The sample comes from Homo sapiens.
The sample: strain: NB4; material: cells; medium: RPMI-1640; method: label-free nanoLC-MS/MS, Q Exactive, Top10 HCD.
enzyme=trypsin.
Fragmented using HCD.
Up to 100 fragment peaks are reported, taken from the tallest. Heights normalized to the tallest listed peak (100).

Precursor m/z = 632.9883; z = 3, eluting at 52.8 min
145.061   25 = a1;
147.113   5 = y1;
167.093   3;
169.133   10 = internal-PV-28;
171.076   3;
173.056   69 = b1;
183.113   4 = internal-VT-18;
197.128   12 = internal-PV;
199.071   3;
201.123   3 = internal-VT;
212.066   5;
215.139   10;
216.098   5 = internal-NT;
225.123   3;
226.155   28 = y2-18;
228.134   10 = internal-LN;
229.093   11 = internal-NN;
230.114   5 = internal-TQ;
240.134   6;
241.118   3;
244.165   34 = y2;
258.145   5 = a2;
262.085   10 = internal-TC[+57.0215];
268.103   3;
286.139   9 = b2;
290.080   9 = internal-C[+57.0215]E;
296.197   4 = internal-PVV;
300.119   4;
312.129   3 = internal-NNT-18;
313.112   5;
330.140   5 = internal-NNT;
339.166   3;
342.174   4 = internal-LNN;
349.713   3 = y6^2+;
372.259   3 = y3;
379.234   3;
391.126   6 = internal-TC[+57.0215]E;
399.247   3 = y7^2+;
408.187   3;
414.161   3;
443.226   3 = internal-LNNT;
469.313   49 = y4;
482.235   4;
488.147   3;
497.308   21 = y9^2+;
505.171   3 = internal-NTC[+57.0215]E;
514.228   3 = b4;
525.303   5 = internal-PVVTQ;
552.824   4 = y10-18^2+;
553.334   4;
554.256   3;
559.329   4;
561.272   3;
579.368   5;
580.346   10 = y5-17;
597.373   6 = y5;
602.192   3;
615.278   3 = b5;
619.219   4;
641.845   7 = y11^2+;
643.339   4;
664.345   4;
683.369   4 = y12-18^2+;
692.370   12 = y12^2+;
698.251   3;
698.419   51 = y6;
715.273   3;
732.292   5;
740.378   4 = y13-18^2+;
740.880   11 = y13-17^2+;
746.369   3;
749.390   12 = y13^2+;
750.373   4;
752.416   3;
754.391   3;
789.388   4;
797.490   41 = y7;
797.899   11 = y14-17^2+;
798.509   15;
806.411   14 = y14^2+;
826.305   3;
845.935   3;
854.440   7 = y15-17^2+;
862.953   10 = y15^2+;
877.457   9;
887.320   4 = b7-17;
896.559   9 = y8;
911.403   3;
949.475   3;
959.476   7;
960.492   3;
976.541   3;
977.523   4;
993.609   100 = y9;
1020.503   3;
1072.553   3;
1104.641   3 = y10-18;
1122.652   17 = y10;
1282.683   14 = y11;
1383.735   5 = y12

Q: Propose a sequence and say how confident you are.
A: [+43.0058]-ELNNTC[+57.0215]EPVVTQPKPK
Confidence: 0.99

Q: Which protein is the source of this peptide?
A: Heat shock protein 105 kDa (HSPH1, Q92598), residues 791 to 806.

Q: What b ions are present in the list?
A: b1, b2, b4 and b5.